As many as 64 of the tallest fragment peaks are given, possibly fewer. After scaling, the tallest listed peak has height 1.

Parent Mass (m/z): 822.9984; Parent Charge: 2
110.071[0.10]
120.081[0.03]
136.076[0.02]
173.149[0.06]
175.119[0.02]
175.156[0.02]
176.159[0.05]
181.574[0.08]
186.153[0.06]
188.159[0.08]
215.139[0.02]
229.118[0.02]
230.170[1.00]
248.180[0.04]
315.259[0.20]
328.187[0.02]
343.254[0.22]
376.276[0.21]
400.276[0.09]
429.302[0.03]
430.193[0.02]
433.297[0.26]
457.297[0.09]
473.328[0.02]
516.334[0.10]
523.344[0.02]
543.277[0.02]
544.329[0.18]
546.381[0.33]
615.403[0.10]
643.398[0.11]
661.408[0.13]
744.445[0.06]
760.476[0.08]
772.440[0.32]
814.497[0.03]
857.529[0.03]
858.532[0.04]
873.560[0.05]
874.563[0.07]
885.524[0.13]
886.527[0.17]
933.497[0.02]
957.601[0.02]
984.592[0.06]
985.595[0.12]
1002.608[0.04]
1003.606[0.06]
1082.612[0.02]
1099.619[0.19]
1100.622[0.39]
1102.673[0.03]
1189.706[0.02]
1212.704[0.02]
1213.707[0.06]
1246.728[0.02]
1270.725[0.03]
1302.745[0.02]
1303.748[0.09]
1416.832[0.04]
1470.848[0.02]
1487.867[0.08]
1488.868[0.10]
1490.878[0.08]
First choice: (+229.16)-LGGSVELVDIGK(+229.16)
Estimated probability: 0.99
Modified residues: a TMT 6/10/11-plex tag on the N-terminus and a TMT 6/10/11-plex tag on K12 | Chemical formula: C68[13C]8H131N15[15N]2O22 | Calculated mass: 1643.9864 Da | Precursor mass error: -2.5 ppm | Organism: Mus musculus
Peak identities:
y1: 376.276
y2: 433.297
y3: 546.381
y4: 661.408
y5: 760.476
y6: 873.560
y7: 1002.608
y11: 1302.745
b1: 343.254
b2: 400.276
b3: 457.297
b4: 544.329
b5: 643.398
b6: 772.440
b7: 885.524
b8: 984.592
b9: 1099.619
b10: 1212.704
a1: 315.259
a3: 429.302
a4: 516.334
a5: 615.403
a6: 744.445
a7: 857.529
int. VE: 229.118
int. LVD: 328.187
whole tag: 230.170

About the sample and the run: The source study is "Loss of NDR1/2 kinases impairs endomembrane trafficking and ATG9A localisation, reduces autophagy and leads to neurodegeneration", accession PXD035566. Origin (species): Mus musculus. Sample conditions: strain: C57BL/6J background; material: hippocampus; time: postnatal day 20; extract: total proteome (phospho-enrichment flow-through), high-pH reversed-phase fraction; tmt mix: 5 control and 5 Ndr1/2 double knockout hippocampi; fraction: high-pH fraction 4. For digestion, trypsin was used. Instrument = Orbitrap Eclipse; fragmentation = HCD.